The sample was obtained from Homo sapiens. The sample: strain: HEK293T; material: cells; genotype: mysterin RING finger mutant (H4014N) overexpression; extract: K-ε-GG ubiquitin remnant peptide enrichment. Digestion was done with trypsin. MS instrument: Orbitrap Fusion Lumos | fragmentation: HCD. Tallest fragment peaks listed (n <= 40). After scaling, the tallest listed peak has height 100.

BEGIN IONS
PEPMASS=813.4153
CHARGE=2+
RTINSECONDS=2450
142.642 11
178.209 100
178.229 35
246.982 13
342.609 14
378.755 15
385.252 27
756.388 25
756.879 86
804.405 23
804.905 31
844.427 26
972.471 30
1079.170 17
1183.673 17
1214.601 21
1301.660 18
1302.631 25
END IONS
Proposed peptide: LPNSK[GG]QSQDEPLR (firm, 99%)
Elemental formula: C67H112N22O25 | Error: -0.5 ppm | Bond coverage: 6 of 12 | Species: Homo sapiens | Neutral mass: 1624.816 Da | Order not fixed by the main ion series: P2-N3, S7-E10, P11-R13
Fragment ions:
* 385.252 = y3
* 756.879 = y12^2
* 804.405 = parent-H2O^2
* 804.905 = parent-NH3^2
* 844.427 = y7
* 972.471 = y8
* 1214.601 = y9
* 1301.660 = y10